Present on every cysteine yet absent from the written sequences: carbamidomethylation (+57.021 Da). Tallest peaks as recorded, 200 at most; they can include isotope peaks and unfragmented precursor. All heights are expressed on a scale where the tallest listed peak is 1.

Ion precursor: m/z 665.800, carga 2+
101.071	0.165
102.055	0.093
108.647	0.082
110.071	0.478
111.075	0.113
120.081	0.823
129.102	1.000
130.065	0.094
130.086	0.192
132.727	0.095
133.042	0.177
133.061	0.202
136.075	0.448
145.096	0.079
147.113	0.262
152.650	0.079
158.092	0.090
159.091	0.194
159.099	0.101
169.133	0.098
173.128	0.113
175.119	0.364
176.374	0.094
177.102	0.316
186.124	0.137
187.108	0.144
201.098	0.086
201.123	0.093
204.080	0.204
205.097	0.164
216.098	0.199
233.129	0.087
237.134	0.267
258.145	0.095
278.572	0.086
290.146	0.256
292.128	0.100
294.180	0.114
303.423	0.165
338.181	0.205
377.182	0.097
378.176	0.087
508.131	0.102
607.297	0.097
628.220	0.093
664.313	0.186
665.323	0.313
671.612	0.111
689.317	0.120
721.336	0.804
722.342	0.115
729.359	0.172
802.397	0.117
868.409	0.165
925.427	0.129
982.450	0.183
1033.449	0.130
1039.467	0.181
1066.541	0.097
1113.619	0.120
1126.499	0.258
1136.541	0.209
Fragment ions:
mz,ion
120.081,immonium F
721.336,y(9)
175.119,y(1)
177.102,a(2)
1126.499,y(14)
982.450,y(12)
1039.467,y(13)
868.409,y(10)
205.097,b(2)
925.427,y(11)
722.342,y(9) isotope
292.128,b(3)
607.297,y(7)
158.092,y(1)-17
Call: GFSGGGFGGGGFGGGR
Confidence: very high, 99%
Alternatives: none found
Modified residues: none
Calculated mass: 1329.5850 Da
Specificity: one end was not made by the enzyme
Order taken from the database: G1-F2, G10-G15

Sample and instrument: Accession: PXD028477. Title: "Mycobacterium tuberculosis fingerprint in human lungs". Species in the dataset: Homo sapiens and Mycobacterium tuberculosis H37Rv. Sample conditions: material: exhaled breath condensate; extract: total protein, trypsin digest. enzyme=trypsin. The measurements were made on Q Exactive HF-X.